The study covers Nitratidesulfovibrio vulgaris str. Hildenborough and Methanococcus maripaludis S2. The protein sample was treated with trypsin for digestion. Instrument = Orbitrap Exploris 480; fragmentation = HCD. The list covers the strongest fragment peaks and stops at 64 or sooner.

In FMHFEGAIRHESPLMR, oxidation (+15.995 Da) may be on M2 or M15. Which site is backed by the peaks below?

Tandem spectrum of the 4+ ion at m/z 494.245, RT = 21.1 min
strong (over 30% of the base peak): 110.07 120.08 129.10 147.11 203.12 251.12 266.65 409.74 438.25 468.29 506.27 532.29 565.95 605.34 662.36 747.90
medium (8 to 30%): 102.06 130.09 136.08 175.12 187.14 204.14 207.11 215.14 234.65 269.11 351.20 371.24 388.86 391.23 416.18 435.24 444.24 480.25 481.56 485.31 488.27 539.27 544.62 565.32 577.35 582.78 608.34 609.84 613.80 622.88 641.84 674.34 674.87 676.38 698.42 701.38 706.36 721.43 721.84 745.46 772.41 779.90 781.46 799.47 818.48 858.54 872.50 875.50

It sits on M15: FMHFEGAIRHESPLM[Oxidation]R. A modification at M15 accounts for y4++ at 266.65, y4 at 532.29 and y14+++ at 565.95, whereas one at M2 does not.

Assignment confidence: 99%
Matched peaks:
m/z 120.08: imm(F)
m/z 468.29: y4-CH4SO
m/z 110.07: imm(H)
m/z 532.29: y4
m/z 565.95: y14+++
m/z 266.65: y4++
m/z 747.90: y13-CH4SO++
m/z 251.12: a2
m/z 416.18: b3
m/z 779.90: y13++
m/z 609.84: y11-CH4SO++
m/z 641.84: y11++
m/z 706.36: y12++
m/z 102.06: imm(E)
m/z 613.80: b10++
m/z 481.56: b12+++
m/z 435.24: y3
m/z 721.84: b12++
m/z 175.12: y1
m/z 234.65: y4-CH4SO++
Further peaks fit a co-eluting peptide: RVYSVGPLKEFGK (3+, m/z 493.95): y1 147.11, y2 204.14, y4 480.25, b4 506.27, b5 605.34, y5 608.34, b6 662.36, y6 721.43, y7 818.48, b8 872.50, y8 875.50